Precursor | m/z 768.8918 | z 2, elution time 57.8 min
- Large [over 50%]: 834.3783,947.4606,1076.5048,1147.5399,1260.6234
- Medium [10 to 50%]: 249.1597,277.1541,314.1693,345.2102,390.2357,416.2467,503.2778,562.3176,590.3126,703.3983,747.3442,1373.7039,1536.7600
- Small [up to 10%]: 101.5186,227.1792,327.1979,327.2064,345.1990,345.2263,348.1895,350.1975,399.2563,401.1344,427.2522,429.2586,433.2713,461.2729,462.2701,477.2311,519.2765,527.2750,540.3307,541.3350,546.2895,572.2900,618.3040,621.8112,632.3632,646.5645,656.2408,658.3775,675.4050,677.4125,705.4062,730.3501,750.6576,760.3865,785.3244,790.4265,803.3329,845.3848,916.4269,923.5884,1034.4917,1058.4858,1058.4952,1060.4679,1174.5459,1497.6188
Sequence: YLLAEISEDSAPTK
Certainty: 0.99
Modified residues: none
Calculated monoisotopic mass: 1535.7719 Da
Share of listed intensity explained: 87%
Source protein: NACHT, LRR and PYD domains-containing protein 5 (NLRP5, Q647I9)
Position in protein: 98-111
Fragment annotation: 345.2102 is y_3+; 416.2467 is y_4+; 503.2778 is y_5+; 618.3040 is y_6+; 747.3442 is y_7+; 834.3783 is y_8+; 947.4606 is y_9+; 1076.5048 is y_10+; 1147.5399 is y_11+; 1260.6234 is y_12+; 1373.7039 is y_13+; 277.1541 is b_2+; 390.2357 is b_3+; 461.2729 is b_4+; 590.3126 is b_5+; 703.3983 is b_6+; 790.4265 is b_7+; 1034.4917 is b_9+; 327.1979 is y_3-H2O+; 1058.4952 is y_10-H2O+; 621.8112 is y_12-H2O++; 1174.5459 is b_11-H2O+; 249.1597 is a_2+; 562.3176 is a_5+; 675.4050 is a_6+; 1536.7600 is precursor+; 314.1693 is internal LAE; 427.2522 is internal LLAE

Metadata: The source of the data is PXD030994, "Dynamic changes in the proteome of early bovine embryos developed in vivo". The specimen is from Bos taurus. Embryo pools lysed, reduced, alkylated and Trypsin/LysC digested with PreOmics iST kit; one embryo-equivalent (~300 ng) on Aurora C18 nanoLC column, 120 min gradient, timsTOF Pro DDA-PASEF; spectral counting quantification. The proteins underwent trypsin digestion. The instrument used was timsTOF Pro.